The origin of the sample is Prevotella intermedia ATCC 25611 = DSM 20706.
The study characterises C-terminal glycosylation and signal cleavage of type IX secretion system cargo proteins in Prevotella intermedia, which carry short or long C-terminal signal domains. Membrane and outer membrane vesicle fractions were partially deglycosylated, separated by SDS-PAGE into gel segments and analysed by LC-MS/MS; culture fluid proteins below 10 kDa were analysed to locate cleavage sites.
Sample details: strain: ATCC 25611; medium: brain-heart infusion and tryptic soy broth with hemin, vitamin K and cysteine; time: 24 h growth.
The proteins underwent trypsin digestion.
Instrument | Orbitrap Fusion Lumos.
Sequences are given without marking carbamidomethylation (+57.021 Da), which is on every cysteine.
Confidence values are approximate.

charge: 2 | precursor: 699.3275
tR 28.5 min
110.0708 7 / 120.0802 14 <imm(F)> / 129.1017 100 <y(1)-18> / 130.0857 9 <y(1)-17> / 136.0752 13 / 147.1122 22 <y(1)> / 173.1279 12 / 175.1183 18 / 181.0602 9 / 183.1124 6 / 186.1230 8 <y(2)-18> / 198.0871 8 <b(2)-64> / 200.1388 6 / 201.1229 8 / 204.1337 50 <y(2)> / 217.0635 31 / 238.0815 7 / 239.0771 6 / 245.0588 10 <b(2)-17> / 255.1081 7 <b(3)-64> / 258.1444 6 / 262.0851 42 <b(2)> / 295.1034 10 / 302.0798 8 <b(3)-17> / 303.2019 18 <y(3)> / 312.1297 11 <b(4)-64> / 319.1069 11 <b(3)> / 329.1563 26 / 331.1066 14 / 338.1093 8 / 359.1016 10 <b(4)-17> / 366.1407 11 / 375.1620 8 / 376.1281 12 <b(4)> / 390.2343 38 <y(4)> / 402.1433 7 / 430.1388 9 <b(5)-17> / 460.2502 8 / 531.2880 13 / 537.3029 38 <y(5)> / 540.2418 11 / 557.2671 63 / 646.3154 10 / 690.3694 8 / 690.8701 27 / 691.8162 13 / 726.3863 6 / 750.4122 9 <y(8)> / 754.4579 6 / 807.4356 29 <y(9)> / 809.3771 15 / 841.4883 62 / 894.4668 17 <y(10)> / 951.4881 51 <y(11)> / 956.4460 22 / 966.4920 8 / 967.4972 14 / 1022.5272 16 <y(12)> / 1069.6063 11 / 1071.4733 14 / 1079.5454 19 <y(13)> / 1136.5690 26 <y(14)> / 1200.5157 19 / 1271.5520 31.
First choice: M[Oxidation]NGGAGSGGGVFSVGK [99%]
Formula: C57H92N18O21S | Mass error: -0.0 ppm | Cleavages seen: 12 of 15 | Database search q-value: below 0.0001 | Source protein: ATP-dependent zinc metalloprotease FtsH (ftsH, A0A2G9IGA4) | Location: 161-176 | Taxon: Prevotella intermedia | Neutral mass: 1396.640 Da | Order taken from the database: M1-N2, G9-V11
Looks chimeric with: KAEDFYDENLR, charge 2, m/z 700.33; its peaks: 175.1183 (y(1)), 200.1388 (b(2)), 531.2880 (y(4)), 646.3154 (y(5)), 809.3771 (y(6)), 956.4460 (y(7)), 1071.4733 (y(8)), 1200.5157 (y(9)), 1271.5520 (y(10))